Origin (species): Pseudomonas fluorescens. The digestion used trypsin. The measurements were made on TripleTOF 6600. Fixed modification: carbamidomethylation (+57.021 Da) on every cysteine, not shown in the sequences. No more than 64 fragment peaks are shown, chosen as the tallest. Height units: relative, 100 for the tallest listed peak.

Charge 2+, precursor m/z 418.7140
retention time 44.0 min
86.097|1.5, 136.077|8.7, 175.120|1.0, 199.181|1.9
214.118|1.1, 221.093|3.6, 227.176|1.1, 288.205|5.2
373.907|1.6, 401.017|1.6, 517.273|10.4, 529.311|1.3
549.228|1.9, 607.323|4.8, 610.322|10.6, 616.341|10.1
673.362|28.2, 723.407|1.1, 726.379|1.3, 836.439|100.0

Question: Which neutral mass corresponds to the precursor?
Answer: Neutral mass: 835.413 Da; formula: (m/z − 1.00728) × 2.

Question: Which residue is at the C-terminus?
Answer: Arginine (R)

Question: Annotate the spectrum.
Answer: {"175.120": "y1 +R", "288.205": "y2 +L", "517.273": "y4 +ND", "616.341": "y5 +V", "673.362": "y6 +G", "221.093": "b2 +YG", "549.228": "b5 +VND", "86.097": "immonium L/I", "136.077": "immonium Y"}

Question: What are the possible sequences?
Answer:
  YGVNDLR, probability 99%

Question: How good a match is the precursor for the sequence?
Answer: m/z (calc) = 418.7167; error = -6.4 ppm.

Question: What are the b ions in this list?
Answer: b2 and b5.